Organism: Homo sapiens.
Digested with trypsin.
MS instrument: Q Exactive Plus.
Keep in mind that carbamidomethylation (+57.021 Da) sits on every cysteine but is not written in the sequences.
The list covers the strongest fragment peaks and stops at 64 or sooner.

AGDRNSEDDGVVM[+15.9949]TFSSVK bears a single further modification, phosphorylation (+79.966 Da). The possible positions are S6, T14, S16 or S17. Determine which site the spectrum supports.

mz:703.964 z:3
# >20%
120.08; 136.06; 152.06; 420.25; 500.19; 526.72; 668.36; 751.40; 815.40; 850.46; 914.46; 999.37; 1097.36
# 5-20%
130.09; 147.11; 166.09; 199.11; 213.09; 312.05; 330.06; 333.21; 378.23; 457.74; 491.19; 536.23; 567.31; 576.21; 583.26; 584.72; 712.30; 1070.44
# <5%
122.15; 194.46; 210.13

The modification lies on S6, hence AGDRNS[+79.9663]EDDGVVM[+15.9949]TFSSVK. Ion evidence (y6+ at 668.36, y7+ at 815.40 and y8+ at 914.46) fits S6, not T14. The ion evidence from y6+ at 668.36, y7+ at 815.40 and y8+ at 914.46 matches a modified S6 and not a modification on S16. Checked against y6+ at 668.36, y7+ at 815.40 and y8+ at 914.46: S6 fits, no fit for S17.

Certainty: confident
Ion assignments: F immonium 120.08 | y1-NH3+ 130.09 | y1+ 147.11 | y3+ 333.21 | y4+ 420.25 | y8++ 457.74 | b10-H3PO4++ 500.19 | y5+ 567.31 | b6-H3PO4+ 583.26 | y6+ 668.36 | b7-H3PO4+ 712.30 | y7-CH4SO+ 751.40 | y7+ 815.40 | y8-CH4SO+ 850.46 | y8+ 914.46 | b10-H3PO4+ 999.37 | b10+ 1097.36